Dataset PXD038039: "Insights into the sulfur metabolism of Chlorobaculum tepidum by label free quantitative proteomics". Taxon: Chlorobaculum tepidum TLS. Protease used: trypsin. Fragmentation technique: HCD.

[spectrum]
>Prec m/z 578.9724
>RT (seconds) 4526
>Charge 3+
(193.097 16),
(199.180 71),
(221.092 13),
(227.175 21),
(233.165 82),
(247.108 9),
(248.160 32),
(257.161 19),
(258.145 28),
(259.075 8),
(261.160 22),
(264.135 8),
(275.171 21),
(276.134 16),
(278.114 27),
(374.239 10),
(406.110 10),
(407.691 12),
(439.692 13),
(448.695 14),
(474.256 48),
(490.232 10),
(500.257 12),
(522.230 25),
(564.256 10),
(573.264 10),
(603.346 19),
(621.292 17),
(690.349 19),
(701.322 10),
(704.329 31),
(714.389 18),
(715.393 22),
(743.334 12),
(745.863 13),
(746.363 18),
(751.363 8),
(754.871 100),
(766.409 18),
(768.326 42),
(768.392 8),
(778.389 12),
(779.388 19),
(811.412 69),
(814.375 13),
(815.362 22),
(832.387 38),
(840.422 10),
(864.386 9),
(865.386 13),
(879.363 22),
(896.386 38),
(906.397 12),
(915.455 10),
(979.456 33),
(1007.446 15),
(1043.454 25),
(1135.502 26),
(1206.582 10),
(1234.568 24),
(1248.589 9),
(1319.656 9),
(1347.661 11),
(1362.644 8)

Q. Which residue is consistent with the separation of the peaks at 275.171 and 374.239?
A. The two peaks differ by 99.068; this matches valine (V), residue mass 99.068.

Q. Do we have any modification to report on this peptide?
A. None to report.

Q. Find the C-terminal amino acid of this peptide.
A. Lysine, i.e. K.

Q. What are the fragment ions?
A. [(275.171, "y_2 +QK"), (374.239, "y_3 +V"), (603.346, "y_5 +TQ"), (766.409, "y_6 +Y"), (690.349, "y_11(2+)"), (754.871, "y_12(2+) +E"), (811.412, "y_13(2+) +L"), (227.175, "b_2 +LL"), (257.161, "y_2-18"), (258.145, "y_2-17"), (745.863, "y_12-18(2+)"), (746.363, "y_12-17(2+)"), (199.180, "a_2")]

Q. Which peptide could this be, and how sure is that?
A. LLENDREVYTQVQK (high, 99%)
Looks chimeric with: IFQM[+15.9949]M[+15.9949]PETK, charge 2, m/z 578.77; its peaks: y_2 248.160, b_2 261.160, y_4 474.256, y_5 621.292, y_6 768.326, y_7 896.386, y_8 1043.454